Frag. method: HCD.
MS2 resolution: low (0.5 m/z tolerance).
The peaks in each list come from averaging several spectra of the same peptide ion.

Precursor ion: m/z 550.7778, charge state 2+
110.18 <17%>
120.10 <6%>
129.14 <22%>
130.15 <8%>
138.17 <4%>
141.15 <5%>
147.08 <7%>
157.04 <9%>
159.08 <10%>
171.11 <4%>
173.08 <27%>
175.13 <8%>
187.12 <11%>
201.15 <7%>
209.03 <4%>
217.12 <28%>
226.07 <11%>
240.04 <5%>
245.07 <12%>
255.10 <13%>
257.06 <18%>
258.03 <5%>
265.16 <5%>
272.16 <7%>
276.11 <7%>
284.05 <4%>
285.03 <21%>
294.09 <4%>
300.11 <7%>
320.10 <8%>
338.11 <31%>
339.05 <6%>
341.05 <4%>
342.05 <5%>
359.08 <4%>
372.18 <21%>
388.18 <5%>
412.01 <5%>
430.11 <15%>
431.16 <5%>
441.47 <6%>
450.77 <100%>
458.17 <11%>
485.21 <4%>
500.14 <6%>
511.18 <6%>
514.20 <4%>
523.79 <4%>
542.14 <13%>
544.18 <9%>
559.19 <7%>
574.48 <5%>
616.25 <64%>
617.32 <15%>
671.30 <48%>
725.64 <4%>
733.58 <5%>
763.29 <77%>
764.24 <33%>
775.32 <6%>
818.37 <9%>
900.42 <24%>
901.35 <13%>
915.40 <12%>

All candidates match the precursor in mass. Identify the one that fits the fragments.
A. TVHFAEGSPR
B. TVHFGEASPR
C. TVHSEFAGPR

B, i.e. TVHFGEASPR. Match counts for b and y ions: 11 for A, 15 for B and 9 for C.

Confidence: 0.99
Assigned peaks: 175.13 y1; 272.16 y2; 359.08 y3; 430.11 y4; 559.19 y5; 616.25 y6; 763.29 y7; 900.42 y8; 450.77 y8 2+; 201.15 b2; 338.11 b3; 485.21 b4; 671.30 b6; 157.04 y1-H2O; 255.10 y2-NH3; 341.05 y3-H2O; 342.05 y3-NH3; 320.10 b3-H2O; 173.08 a2; 514.20 a5; 120.10 F immonium; 431.16 y4 iso1; 617.32 y6 iso1; 764.24 y7 iso1; 901.35 y8 iso1